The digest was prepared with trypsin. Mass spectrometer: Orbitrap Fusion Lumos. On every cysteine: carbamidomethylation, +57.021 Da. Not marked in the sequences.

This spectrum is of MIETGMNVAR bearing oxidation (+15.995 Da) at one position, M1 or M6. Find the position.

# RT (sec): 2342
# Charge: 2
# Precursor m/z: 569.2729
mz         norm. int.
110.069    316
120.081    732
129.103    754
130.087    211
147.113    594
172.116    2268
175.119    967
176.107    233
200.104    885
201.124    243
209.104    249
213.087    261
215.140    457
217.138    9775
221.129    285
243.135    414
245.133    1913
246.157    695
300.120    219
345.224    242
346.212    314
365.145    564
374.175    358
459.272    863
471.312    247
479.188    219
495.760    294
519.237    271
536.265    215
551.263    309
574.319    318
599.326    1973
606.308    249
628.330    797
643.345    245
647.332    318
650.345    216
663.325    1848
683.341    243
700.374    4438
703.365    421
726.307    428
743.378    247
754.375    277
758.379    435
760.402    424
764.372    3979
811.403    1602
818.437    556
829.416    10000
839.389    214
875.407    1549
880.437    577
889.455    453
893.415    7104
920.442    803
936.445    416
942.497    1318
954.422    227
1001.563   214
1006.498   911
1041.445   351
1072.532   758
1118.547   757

Result: site M6, MIETGM[Oxidation]NVAR. Looking at b2 at 245.133, y7 at 764.372 and y8 at 893.415, the match is with M6, not with M1.

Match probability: 99%
Assigned peaks: [(175.119, "y1"), (246.157, "y2"), (345.224, "y3"), (459.272, "y4"), (606.308, "y5"), (663.325, "y6"), (764.372, "y7"), (893.415, "y8"), (1006.498, "y9"), (245.133, "b2"), (374.175, "b3"), (599.326, "y6-64"), (700.374, "y7-64"), (829.416, "y8-64"), (875.407, "y8-18"), (942.497, "y9-64"), (217.138, "a2"), (215.140, "int. IE-28"), (243.135, "int. IE")]